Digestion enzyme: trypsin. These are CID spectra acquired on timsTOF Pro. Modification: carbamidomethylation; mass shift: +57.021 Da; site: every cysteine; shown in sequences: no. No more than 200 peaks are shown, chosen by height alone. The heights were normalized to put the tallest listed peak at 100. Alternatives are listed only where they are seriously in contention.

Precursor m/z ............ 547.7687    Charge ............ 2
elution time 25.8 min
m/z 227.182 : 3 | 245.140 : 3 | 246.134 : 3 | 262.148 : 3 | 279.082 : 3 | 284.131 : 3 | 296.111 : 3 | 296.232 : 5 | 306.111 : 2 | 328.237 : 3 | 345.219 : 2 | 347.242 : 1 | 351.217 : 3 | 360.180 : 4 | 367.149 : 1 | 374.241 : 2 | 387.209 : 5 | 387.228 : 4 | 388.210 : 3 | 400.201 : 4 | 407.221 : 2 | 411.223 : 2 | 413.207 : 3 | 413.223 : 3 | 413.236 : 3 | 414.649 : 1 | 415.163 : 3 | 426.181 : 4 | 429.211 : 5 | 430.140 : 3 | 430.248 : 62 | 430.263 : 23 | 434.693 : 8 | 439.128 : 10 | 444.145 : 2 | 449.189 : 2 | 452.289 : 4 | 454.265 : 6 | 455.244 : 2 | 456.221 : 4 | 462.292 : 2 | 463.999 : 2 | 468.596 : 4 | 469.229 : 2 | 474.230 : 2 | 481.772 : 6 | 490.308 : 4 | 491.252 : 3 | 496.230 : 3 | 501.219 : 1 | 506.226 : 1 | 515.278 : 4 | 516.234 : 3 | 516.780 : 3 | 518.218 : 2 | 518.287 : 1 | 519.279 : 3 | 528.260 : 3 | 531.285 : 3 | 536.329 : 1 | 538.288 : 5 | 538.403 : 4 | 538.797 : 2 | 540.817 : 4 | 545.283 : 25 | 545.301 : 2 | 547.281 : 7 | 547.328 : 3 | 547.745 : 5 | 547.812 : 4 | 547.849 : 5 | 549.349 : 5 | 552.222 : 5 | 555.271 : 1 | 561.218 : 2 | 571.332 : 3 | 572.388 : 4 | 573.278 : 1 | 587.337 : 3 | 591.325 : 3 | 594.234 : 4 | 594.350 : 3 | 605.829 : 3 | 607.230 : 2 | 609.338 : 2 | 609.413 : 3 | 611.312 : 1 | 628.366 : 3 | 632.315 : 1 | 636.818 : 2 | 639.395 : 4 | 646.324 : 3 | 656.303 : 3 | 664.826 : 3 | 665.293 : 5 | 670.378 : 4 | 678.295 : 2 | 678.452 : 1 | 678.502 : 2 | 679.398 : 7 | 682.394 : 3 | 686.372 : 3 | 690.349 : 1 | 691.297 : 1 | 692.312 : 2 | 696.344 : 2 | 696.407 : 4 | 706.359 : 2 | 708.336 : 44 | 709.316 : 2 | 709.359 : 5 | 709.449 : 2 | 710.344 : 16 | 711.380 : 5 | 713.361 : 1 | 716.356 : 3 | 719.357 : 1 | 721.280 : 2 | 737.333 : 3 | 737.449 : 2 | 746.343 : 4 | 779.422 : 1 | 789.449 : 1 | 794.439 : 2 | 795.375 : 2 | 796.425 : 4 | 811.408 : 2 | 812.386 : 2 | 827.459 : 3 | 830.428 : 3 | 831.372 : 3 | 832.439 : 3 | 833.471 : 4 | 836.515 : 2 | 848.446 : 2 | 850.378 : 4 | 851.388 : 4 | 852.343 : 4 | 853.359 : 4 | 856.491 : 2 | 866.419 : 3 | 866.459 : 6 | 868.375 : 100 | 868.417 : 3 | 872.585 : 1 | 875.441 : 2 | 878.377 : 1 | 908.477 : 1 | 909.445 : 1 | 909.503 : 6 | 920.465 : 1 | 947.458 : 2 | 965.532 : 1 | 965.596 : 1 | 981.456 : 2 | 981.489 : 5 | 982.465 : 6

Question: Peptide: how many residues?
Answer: Residues: 9.

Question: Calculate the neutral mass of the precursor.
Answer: With 1.00728 as the proton mass, (m/z − 1.00728) × 2 = 1093.523 Da.

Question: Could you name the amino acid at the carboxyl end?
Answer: Arginine (R).

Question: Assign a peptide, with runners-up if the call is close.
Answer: LICYDPASR (fairly confident, 95%)

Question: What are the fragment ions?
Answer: 227.182 = b2, 262.148 = y2, 387.209 = b3, 413.207 = y4-NH3, 426.181 = y7-NH3++, 430.248 = y4, 434.693 = y7++, 545.283 = y5, 665.293 = b5, 708.336 = y6, 868.375 = y7, 981.456 = y8